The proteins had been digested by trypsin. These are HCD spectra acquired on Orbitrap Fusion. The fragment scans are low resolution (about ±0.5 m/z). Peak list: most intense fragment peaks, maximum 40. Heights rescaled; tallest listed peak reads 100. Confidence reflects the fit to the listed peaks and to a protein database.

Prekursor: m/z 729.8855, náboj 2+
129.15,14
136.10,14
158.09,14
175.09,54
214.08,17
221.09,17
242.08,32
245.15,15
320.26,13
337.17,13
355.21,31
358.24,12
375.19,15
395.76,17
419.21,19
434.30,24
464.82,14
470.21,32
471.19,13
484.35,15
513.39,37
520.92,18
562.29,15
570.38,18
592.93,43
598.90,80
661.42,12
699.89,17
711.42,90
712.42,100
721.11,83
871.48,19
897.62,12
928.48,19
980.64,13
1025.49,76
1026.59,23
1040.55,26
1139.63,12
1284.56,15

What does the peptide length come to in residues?
Its length is 12 residues.

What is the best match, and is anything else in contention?
FDRQALHATMLR
Estimated probability: 0.99

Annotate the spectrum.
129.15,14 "unassigned"
136.10,14 "unassigned"
158.09,14 "y1-NH3+"
175.09,54 "y1+"
214.08,17 "unassigned"
221.09,17 "unassigned"
242.08,32 "unassigned"
245.15,15 "b2-H2O+"
320.26,13 "unassigned"
337.17,13 "unassigned"
355.21,31 "unassigned"
358.24,12 "unassigned"
375.19,15 "unassigned"
395.76,17 "unassigned"
419.21,19 "b3+ or y3+"
434.30,24 "unassigned"
464.82,14 "unassigned"
470.21,32 "b8++"
471.19,13 "unassigned"
484.35,15 "unassigned"
513.39,37 "unassigned"
520.92,18 "y9++ or b9++"
562.29,15 "unassigned"
570.38,18 "unassigned"
592.93,43 "unassigned"
598.90,80 "y10++"
661.42,12 "unassigned"
699.89,17 "unassigned"
711.42,90 "unassigned"
712.42,100 "unassigned"
721.11,83 "precursor-H2O++"
871.48,19 "unassigned"
897.62,12 "unassigned"
928.48,19 "unassigned"
980.64,13 "unassigned"
1025.49,76 "unassigned"
1026.59,23 "unassigned"
1040.55,26 "y9+ or b9+"
1139.63,12 "unassigned"
1284.56,15 "b11+"

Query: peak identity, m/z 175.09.
The identity of the m/z 175.09 peak is y1+: the last residue (R), charge 1+.

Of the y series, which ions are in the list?
y1 and y10.

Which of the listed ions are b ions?
b8 and b11.

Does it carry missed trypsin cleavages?
1 left uncut: after R3.